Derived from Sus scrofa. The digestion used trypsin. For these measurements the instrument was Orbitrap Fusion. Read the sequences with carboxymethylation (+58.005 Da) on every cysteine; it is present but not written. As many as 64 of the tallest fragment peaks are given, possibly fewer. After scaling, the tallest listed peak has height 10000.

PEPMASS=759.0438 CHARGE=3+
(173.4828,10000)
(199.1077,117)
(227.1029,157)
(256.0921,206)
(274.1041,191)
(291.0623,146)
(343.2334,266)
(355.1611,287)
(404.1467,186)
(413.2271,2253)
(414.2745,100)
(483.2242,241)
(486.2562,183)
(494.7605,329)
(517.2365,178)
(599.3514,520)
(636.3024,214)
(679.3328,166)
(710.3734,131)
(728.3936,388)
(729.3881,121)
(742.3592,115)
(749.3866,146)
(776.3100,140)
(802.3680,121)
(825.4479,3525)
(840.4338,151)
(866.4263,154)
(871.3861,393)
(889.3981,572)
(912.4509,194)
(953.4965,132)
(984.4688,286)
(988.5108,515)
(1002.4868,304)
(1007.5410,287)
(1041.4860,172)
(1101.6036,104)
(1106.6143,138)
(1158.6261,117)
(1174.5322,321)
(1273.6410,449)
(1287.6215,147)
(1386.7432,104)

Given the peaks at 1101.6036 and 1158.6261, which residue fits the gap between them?
The residue mass of glycine (G) is 57.0215, which matches the gap of 57.0225.

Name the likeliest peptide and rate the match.
DGTVLCELIN[Deamidated]GLYPEGQAPVK [99%]

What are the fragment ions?
343.2334 -> y3 +PVK, 414.2745 -> y4 +A, 599.3514 -> y6 +GQ, 728.3936 -> y7 +E, 825.4479 -> y8 +P, 413.2271 -> y8++, 988.5108 -> y9 +Y, 494.7605 -> y9++, 1101.6036 -> y10 +L, 1158.6261 -> y11 +G, 1273.6410 -> y12 +N[Deamidated], 1386.7432 -> y13 +I, 274.1041 -> b3 +DGT, 486.2562 -> b5 +VL, 776.3100 -> b7 +CE, 889.3981 -> b8 +L, 1002.4868 -> b9 +I, 1174.5322 -> b11 +N[Deamidated]G, 1287.6215 -> b12 +L, 710.3734 -> y7-H2O, 256.0921 -> b3-H2O, 355.1611 -> b4-H2O, 871.3861 -> b8-H2O, 984.4688 -> b9-H2O, 199.1077 -> int PE-CO, 227.1029 -> int PE, 404.1467 -> int LCE, 483.2242 -> int PEGQA, 517.2365 -> int LCEL

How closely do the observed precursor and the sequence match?
Error +0.3 ppm vs. calculated m/z 759.0436.

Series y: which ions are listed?
y3, y4, y6, y7, y8, y9, y10, y11, y12 and y13.

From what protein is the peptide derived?
Transgelin (TAGLN2, A0A4X1VW58), residues 82 to 102 (not unique: other genes encoding it, 2).

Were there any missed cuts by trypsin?
No site was missed.